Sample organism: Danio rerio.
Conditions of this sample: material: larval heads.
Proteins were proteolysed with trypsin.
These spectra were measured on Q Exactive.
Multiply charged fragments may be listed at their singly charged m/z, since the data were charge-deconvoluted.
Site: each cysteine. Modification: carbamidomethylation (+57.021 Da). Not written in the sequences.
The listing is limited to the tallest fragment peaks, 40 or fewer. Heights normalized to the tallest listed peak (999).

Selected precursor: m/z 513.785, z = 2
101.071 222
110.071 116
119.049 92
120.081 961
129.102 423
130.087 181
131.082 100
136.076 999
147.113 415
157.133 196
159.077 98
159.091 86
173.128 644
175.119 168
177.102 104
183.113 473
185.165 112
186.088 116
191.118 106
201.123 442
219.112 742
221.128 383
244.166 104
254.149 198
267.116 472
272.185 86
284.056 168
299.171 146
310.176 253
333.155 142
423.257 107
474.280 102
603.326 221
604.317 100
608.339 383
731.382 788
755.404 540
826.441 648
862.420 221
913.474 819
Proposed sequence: LSAFGQLYK - 99%
Modifications: none
Formula: C49H75N11O13
Theoretical neutral mass: 1025.5546 Da
Intensity explained: 74%
From protein: Interleukin enhancer-binding factor 3a (ilf3a, F1QZW7)
Position in protein: 400-408
Measured neutral mass: 1025.555 Da
Residues the ladder does not order: G5-Q6
Peak assignments:
Y immonium 136.076
F immonium 120.081
y8 913.474
internal AF 219.112
y7 826.441
a2 173.128
y6 755.404
b2-H2O 183.113
b2 201.123
y1-H2O 129.102
y1 147.113
y5 608.339
y2 310.176
Q immonium 101.071
b3-H2O 254.149
y1-NH3 130.087
internal GQL 299.171
internal FGQ 333.155
internal GQ 186.088
y3 423.257
internal AF-CO 191.118
a3 244.166
internal SA-CO 131.082
b6 604.317
internal SA 159.077